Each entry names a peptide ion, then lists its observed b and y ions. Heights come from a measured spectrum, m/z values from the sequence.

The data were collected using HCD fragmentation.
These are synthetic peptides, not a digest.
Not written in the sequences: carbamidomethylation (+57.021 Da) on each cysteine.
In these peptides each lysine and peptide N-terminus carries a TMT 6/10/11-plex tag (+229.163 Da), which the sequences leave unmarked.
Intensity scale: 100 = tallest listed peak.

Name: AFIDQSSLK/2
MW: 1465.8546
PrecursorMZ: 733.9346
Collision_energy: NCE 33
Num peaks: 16
301.2073 65 b1
376.2757 52 y1
448.2757 63 b2
489.3598 16 y2
561.3598 29 b3
576.3918 21 y3
663.4238 27 y4
676.3867 100 b4
791.4824 60 y5
804.4453 18 b5
891.4774 12 b6
906.5094 38 y6
978.5094 10 b7
1019.5934 17 y7
1091.5934 8 b8
1166.6619 20 y8

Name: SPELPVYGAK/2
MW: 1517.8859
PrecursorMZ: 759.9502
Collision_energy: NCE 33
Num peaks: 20
317.2022 59 b1
376.2757 19 y1
432.2631 5 y6^2
447.3128 7 y2
488.8051 3 y7^2
504.3343 27 y3
543.2976 39 b3
601.8528 7 y9^2
656.3817 46 b4
667.3976 28 y4
753.4344 3 b5
766.4661 6 y5
852.5028 11 b6
863.5188 100 y6
976.6029 15 y7
1015.5662 9 b7
1072.5876 3 b8
1105.6455 3 y8
1143.6248 5 b9
1202.6982 46 y9

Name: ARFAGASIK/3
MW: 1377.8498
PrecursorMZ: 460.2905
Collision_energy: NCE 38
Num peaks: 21
229.1579 25 b2^2
245.1835 4 y2^2
288.6996 10 y3^2
301.2073 9 b1
324.2181 11 y4^2
352.7289 7 y5^2
366.7213 12 b5^2
376.2757 100 y1
388.2474 18 y6^2
402.2399 12 b6^2
445.7559 27 b7^2
457.3084 4 b2
489.3598 34 y2
502.2979 9 b8^2
576.3918 50 y3
647.4290 15 y4
704.4504 19 y5
775.4875 14 y6
803.4725 5 b6
890.5046 14 b7
1003.5886 9 b8

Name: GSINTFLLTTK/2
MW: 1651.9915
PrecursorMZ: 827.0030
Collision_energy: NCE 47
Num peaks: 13
287.1917 44 b1
374.2237 100 b2
376.2757 41 y1
477.3234 29 y2
487.3078 37 b3
578.3711 28 y3
601.3507 65 b4
691.4551 14 y4
702.3984 54 b5
849.4668 37 b6
951.6076 2 y6
962.5508 19 b7
1075.6349 4 b8

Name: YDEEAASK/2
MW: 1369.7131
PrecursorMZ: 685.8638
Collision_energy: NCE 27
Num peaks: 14
376.2757 26 y1
393.2336 46 b1
463.3078 36 y2
508.2605 100 b2
534.3448 34 y3
605.3820 49 y4
637.3031 34 b3
734.4246 29 y5
766.3456 40 b4
837.3828 20 b5
863.4672 72 y6
908.4199 19 b6
978.4941 31 y7
995.4519 13 b7